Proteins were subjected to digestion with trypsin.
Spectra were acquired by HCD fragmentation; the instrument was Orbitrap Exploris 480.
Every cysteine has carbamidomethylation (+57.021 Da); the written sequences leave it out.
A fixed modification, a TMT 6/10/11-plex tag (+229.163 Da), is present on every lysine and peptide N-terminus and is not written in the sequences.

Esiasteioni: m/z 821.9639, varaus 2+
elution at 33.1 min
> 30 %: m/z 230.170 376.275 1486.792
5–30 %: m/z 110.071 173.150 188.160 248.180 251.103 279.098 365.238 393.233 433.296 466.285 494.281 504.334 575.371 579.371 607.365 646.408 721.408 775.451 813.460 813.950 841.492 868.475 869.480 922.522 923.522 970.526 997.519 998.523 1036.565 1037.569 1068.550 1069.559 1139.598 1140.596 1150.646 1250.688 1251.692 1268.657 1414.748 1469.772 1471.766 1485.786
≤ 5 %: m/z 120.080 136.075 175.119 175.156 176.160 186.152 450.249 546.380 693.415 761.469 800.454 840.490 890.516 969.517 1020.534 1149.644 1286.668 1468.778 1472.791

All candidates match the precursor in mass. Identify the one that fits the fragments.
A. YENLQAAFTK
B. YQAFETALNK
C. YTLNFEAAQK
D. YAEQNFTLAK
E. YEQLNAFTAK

Option: C; peptide: YTLNFEAAQK.

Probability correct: 99%
Identified fragments: 120.080 imm(F) | 136.075 imm(Y) | 230.170 whole tag | 365.238 a1 | 376.275 y1 | 393.233 b1 | 466.285 a2 | 494.281 b2 | 504.334 y2 | 575.371 y3 | 579.371 a3 | 607.365 b3 | 646.408 y4 | 693.415 a4 | 721.408 b4 | 775.451 y5 | 868.475 b5 | 922.522 y6 | 969.517 a6 | 997.519 b6 | 1036.565 y7 | 1068.550 b7 | 1139.598 b8 | 1149.644 y8 | 1250.688 y9